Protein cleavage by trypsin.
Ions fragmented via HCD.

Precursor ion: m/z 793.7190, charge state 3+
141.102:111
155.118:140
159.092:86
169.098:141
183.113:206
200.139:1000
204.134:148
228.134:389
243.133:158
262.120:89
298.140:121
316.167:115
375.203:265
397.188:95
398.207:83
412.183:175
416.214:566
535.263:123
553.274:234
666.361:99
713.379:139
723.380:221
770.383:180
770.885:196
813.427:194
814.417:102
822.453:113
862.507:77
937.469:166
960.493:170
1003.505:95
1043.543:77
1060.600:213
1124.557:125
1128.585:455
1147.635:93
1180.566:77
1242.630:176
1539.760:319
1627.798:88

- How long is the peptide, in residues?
  22 amino acid residues.

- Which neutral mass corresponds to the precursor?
  Neutral mass: 2378.135 Da; formula: (m/z − 1.00728) × 3.

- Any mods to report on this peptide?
  No, none.

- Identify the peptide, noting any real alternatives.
  NLFGGYTSPAENPAFFLHPDGK [0.99]

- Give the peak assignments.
  204.13 [y2]; 416.21 [y4]; 553.27 [y5]; 666.36 [y6]; 813.43 [y7]; 960.49 [y8]; 1128.59 [y10]; 1242.63 [y11]; 1539.76 [y14]; 770.38 [y14^2]; 228.13 [b2]; 375.20 [b3]; 398.21 [y4-H2O]; 535.26 [y5-H2O]; 200.14 [a2]; 141.10 [int. PA-CO]; 169.10 [int. PA]; 262.12 [int. FGG]; 298.14 [int. PAE]; 316.17 [int. PAF]; 412.18 [int. PAEN]; 713.38 [int. PAFFLH]; 770.89 [y14^2 13C]

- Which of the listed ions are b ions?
  b2 and b3.

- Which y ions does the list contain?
  y2, y4, y5, y6, y7, y8, y10, y11 and y14.

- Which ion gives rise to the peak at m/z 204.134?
  m/z 204.134 is y2: the last 2 residues (GK), charge 1+.